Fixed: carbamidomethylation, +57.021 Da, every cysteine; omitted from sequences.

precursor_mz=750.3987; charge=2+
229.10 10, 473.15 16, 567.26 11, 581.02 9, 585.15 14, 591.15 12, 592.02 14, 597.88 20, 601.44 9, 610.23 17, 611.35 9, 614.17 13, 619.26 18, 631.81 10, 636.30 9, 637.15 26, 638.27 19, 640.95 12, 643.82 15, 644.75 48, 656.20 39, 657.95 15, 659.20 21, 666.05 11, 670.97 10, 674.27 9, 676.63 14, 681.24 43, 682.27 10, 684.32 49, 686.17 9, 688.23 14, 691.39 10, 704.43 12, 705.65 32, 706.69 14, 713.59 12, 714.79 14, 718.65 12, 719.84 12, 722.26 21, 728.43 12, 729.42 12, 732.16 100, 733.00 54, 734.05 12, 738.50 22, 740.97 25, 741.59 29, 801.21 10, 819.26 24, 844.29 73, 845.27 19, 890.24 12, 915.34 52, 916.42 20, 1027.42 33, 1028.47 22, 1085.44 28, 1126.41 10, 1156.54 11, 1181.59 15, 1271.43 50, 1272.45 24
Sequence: ITEAGLAYAHPFPL 0.99
Molecular formula: C72H106N16O19 | Monoisotopic mass: 1498.7820 Da | Species: Escherichia coli | Neutral mass: 1498.783 Da | Specificity: one end was not made by the enzyme
Ions assigned: 229.10 is y2 +PL, 473.15 is y4 +PF, 610.23 is y5 +H, 681.24 is y6 +A, 844.29 is y7 +Y, 915.34 is y8 +A, 1028.47 is y9 +L, 1085.44 is y10 +G, 1156.54 is y11 +A, 585.15 is b6, 656.20 is b7 +A, 819.26 is b8 +Y, 890.24 is b9 +A, 1027.42 is b10 +H, 1271.43 is b12 +PF, 636.30 is b12^2, 567.26 is b6-18, 801.21 is b8-18, 611.35 is y5 isotope, 682.27 is y6 isotope, 845.27 is y7 isotope, 916.42 is y8 isotope, 1272.45 is b12 isotope

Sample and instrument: The sample analysed here came from Escherichia coli. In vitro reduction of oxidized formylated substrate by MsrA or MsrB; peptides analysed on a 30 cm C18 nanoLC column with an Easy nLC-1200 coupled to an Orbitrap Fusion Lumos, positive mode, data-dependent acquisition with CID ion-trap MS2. The enzyme used for digestion was trypsin. Fragmentation mode: CID. Fragment m/z values are accurate only to about 0.5.